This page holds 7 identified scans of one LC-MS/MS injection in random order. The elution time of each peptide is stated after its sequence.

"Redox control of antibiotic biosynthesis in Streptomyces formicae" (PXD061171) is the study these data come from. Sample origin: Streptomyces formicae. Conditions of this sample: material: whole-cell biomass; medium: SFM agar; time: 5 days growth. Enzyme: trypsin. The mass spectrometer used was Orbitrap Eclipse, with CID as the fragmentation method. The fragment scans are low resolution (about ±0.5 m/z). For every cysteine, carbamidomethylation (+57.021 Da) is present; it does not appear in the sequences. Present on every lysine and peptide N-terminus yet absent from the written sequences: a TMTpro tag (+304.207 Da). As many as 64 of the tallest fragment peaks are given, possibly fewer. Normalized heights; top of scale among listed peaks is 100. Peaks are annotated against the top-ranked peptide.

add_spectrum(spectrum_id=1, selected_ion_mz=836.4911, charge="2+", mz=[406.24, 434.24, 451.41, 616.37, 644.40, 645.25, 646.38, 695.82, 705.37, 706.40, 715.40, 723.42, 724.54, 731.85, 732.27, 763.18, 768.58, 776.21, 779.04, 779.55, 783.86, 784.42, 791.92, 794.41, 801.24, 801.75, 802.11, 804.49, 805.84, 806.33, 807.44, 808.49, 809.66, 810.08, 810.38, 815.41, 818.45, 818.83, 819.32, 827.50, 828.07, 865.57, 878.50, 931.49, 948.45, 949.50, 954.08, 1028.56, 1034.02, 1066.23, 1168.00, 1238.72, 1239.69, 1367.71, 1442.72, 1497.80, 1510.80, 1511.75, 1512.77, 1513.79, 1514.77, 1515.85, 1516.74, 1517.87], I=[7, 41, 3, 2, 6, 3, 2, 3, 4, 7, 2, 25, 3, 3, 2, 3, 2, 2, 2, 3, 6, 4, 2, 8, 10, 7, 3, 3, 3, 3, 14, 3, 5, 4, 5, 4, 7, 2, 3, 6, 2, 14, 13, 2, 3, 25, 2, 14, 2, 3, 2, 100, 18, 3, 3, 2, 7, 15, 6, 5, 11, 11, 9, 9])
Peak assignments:
406.24	a1
434.24	b1
616.37	a3
644.40	b3
645.25	b3 13C
706.40	y6-17
723.42	y6
724.54	y6 13C
779.55	a4
794.41	y7
807.44	b4
808.49	b4 13C
827.50	p-18^2
865.57	y8
878.50	b5
931.49	b6-18
949.50	b6
1028.56	y9
1238.72	y11
1239.69	y11 13C
1497.80	b11
Candidate: EPLYAAPPLLQR, probability 99%
Recorded at 80.3 min

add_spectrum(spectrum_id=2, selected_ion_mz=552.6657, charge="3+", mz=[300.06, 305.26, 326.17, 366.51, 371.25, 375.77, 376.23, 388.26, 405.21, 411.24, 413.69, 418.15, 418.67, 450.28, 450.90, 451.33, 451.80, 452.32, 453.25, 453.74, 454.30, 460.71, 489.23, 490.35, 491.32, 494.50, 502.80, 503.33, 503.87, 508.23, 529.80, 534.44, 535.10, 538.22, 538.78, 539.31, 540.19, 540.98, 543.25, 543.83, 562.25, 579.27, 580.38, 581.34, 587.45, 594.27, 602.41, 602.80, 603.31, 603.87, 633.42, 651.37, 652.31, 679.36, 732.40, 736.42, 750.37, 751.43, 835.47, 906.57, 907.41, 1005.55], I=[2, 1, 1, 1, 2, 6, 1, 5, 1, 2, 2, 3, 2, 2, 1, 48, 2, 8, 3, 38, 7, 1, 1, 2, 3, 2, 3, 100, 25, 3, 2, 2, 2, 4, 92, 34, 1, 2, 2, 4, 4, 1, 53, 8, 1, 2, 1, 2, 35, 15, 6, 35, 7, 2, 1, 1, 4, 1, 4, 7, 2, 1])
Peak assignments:
375.77	y4^2
411.24	y5^2
418.15	b6^2
451.33	y1
453.74	b7^2
491.32	b2
503.33	b8^2
529.80	b9-18^2
538.78	b9^2
562.25	y2-18
580.38	y2
581.34	y2 13C
603.31	b10^2
651.37	y3
652.31	y3 13C
750.37	y4
751.43	y4 13C
835.47	b6
906.57	b7
907.41	b7 13C
Candidate: SVSTGVAVAEK, probability 99%
Recorded at 56.0 min

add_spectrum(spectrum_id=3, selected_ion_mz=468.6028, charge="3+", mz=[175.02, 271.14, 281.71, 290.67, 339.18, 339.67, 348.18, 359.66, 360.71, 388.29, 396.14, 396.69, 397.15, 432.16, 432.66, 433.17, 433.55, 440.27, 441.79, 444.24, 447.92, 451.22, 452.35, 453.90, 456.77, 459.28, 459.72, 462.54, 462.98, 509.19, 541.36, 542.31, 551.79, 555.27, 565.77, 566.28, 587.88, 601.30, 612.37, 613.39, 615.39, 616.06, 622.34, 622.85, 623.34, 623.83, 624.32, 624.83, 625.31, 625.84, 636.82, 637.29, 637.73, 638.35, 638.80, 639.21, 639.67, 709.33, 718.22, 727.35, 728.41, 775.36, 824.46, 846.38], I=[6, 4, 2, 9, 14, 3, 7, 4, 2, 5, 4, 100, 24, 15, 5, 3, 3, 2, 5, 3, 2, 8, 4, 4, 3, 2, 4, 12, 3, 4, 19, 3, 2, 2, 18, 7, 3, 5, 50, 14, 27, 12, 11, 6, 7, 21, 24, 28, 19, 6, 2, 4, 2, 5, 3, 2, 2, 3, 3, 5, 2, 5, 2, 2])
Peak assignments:
175.02	y1
271.14	y5^2
339.18	b3^2
396.69	b4^2
432.16	b5^2
444.24	y4
541.36	y5
542.31	y5 13C
565.77	b8^2
612.37	y6
613.39	y6 13C
615.39	b9^2
727.35	y7
728.41	y7 13C
Candidate: TRDDAPGLVR, probability 99%
Recorded at 42.7 min

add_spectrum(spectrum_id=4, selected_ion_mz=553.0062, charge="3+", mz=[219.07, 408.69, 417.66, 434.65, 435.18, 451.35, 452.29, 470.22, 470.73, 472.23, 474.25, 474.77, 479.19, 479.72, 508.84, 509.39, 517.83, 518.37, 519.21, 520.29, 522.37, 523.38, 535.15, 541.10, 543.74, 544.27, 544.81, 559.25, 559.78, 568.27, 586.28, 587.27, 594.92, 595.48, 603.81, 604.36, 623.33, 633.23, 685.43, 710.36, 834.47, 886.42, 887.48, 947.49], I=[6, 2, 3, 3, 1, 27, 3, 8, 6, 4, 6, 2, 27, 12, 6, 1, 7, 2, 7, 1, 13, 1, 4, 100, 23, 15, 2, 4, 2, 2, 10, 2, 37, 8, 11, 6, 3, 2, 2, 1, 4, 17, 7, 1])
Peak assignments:
451.35	y1
452.29	y1 13C
474.25	b6^2
508.84	b7-18^2
517.83	b7^2
522.37	y2
523.38	y2 13C
559.25	b8-18^2
594.92	b9-18^2
603.81	b9^2
604.36	b3
623.33	y3
834.47	b5
Candidate: VISTELSTAK, probability 99%
Recorded at 68.4 min

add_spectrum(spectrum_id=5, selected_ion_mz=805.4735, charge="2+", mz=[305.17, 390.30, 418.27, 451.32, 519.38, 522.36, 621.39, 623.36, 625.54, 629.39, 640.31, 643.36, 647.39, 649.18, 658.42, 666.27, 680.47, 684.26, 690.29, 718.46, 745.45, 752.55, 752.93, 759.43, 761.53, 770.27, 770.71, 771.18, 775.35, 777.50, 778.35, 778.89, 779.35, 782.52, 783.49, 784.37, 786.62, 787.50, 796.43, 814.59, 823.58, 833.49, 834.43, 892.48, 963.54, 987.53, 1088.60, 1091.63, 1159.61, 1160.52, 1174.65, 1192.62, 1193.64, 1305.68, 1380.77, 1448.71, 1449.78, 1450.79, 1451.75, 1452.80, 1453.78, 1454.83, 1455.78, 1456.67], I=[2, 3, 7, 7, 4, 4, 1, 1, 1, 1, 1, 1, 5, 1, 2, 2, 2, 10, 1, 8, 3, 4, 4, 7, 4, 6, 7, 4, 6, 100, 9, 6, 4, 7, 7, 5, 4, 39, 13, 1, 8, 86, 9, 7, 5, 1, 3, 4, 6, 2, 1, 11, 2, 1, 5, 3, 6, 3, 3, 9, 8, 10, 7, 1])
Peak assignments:
390.30	a1
418.27	b1
451.32	y1
519.38	b2
522.36	y2
623.36	y3
629.39	b3-18
647.39	b3
680.47	y4
718.46	b4
759.43	y5-18
777.50	y5
778.35	y5 13C
796.43	p-18^2
833.49	b5
834.43	b5 13C
892.48	y6
963.54	y7
987.53	b7
1088.60	b8
1091.63	y8
1159.61	b9
1160.52	b9 13C
1174.65	y9-18
1192.62	y9
1193.64	y9 13C
Candidate: LTQADPGTAK, probability 99%
Recorded at 52.9 min

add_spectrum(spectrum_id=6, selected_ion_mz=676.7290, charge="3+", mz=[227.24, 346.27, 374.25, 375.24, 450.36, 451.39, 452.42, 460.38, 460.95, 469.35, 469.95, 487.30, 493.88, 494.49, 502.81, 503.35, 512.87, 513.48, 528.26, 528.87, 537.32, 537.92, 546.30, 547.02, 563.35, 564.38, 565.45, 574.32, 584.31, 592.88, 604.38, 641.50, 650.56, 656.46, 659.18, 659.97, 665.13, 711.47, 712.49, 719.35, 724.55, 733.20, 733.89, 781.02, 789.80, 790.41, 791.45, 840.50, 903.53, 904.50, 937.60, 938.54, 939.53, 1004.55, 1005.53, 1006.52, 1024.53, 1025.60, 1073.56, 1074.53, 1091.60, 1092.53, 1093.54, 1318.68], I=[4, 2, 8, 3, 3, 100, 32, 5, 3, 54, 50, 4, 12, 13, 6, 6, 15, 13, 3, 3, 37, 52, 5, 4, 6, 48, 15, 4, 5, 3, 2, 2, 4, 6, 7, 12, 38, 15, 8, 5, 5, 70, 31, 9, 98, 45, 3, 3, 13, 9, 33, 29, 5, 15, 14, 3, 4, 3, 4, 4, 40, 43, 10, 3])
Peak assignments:
451.39	y1
452.42	y1 13C
469.35	y5^2
493.88	b6-18^2
502.81	b6^2
512.87	y6^2
537.32	b7-18^2
563.35	y7^2
564.38	y2
565.45	y2 13C
604.38	b2
711.47	y3
712.49	y3 13C
733.20	b10^2
789.80	b11^2
790.41	b4
791.45	b4 13C
840.50	y4
903.53	b5
904.50	b5 13C
937.60	y5
1004.55	b6
1024.53	y6
1073.56	b7-18
1091.60	b7
Candidate: LWEGLTSPEFLK, probability 99%
Recorded at 99.1 min

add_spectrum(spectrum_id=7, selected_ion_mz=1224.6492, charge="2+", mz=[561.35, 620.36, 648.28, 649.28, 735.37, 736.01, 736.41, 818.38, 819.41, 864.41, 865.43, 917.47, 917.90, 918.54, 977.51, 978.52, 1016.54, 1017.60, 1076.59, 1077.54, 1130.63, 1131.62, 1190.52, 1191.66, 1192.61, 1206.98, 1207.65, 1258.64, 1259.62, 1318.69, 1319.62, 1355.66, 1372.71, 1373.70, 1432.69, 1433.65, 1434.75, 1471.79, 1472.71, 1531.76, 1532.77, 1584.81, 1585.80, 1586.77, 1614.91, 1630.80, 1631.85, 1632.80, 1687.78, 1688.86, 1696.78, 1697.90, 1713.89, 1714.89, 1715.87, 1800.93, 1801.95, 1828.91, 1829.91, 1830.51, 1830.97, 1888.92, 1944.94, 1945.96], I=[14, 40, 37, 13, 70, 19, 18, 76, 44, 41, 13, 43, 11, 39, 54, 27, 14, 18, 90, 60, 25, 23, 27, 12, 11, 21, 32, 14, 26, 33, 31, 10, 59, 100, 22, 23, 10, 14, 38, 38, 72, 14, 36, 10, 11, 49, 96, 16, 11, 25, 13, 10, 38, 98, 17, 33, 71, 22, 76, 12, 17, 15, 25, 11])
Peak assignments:
561.35	y5
620.36	b3
648.28	y6
649.28	y6 13C
735.37	b4
818.38	y8
819.41	y8 13C
864.41	b5
865.43	b5 13C
917.47	y9
977.51	b6
978.52	b6 13C
1016.54	y10
1076.59	b7
1077.54	b7 13C
1130.63	y11
1190.52	b8
1191.66	b8 13C
1258.64	y12
1318.69	b9
1319.62	b9 13C
1355.66	y13-17
1372.71	y13
1432.69	b10
1433.65	b10 13C
1471.79	y14
1531.76	b11
1584.81	y15
1630.80	b12
1687.78	b13
1696.78	y16-17
1697.90	y16-17 13C
1713.89	y16
1800.93	b14
1828.91	y17
1944.94	b16
1945.96	b16 13C
Candidate: SLDDELVNQNVVGISGIDTR, probability 99%
Recorded at 81.4 min